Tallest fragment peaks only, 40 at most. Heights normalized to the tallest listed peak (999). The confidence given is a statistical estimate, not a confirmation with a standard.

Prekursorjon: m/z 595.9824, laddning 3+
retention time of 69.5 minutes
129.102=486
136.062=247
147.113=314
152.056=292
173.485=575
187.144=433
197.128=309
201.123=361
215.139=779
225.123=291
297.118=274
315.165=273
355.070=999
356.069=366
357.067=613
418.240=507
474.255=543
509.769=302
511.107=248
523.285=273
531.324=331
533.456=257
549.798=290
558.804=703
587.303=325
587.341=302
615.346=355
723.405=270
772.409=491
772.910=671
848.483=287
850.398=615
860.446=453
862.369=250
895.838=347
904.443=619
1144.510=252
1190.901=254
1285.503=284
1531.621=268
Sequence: ELGEQLAGKEEALTAAR, probability 0.90
Mods: none; Elemental formula: C75H128N22O28; Intensity explained: 34%; Cleavages seen: 7 of 16; Source protein: CBM20 domain-containing protein (CHLRE_11g467712v5, A0A2K3D7T6); Observed mass: 1784.925 Da
Annotated peaks:
418.24  y4
531.32  y5 +L
860.45  y8 +EEA
523.29  y10^2 +GK
558.80  y11^2 +A
615.35  y12^2 +L
772.41  y15^2 +GEQ
549.80  y11-18^2
225.12  b2-18
215.14  a2
315.17  internal GKE
772.91  y15^2 13C

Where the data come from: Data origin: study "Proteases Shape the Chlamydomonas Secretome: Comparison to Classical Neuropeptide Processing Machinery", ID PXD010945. Species of origin: Chlamydomonas reinhardtii. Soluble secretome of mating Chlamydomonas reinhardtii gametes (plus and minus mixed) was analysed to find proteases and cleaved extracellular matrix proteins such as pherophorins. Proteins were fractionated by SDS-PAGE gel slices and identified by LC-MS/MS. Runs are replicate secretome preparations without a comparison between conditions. Sample conditions: material: soluble secretome of mating gametes; extract: SDS-PAGE gel slice, tryptic digest. Proteins were digested with trypsin. The measurements were made on Orbitrap Fusion.